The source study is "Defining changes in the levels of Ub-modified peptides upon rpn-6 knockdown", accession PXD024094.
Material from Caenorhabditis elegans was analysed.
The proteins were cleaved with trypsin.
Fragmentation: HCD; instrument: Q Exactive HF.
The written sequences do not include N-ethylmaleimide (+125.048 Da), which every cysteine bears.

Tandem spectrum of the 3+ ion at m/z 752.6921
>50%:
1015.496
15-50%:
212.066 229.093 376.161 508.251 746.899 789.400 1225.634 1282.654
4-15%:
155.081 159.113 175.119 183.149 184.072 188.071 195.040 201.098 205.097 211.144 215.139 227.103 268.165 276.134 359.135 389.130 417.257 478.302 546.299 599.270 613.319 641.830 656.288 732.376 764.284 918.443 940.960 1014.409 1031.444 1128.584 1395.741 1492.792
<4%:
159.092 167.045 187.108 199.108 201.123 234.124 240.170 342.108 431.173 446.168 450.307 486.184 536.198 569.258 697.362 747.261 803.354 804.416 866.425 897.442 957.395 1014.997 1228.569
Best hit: NNFSADDPLGPLPEGWEK[GG]R (high)
Mods: a diglycine remnant of ubiquitin on K18
Chemical formula: C99H146N28O33
Intensity explained: 81%
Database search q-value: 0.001
Protein's organism: Caenorhabditis elegans
Precursor neutral mass: 2255.054 Da
Order not fixed by the main ion series: A5-D6
Peak annotations: 175.119 -> y1, 417.257 -> y2, 546.299 -> y3, 732.376 -> y4, 789.400 -> y5, 918.443 -> y6, 1015.496 -> y7, 508.251 -> y7^2, 1128.584 -> y8, 1225.634 -> y9, 613.319 -> y9^2, 1282.654 -> y10, 641.830 -> y10^2, 1395.741 -> y11, 1492.792 -> y12, 746.899 -> y12^2, 804.416 -> y13^2, 897.442 -> y15^2, 940.960 -> y16^2, 229.093 -> b2, 376.161 -> b3, 764.284 -> b7, 1031.444 -> b10, 212.066 -> b2-17, 359.135 -> b3-17, 446.168 -> b4-17, 747.261 -> b7-17, 957.395 -> b9-17, 1014.409 -> b10-17, 201.098 -> a2, 155.081 -> internal GP, 183.149 -> internal PL-28, 199.108 -> internal PE-28, 211.144 -> internal PL, 227.103 -> internal PE, 268.165 -> internal PLG, 389.130 -> internal SADD, 478.302 -> internal PLGPL, 159.092 -> immonium W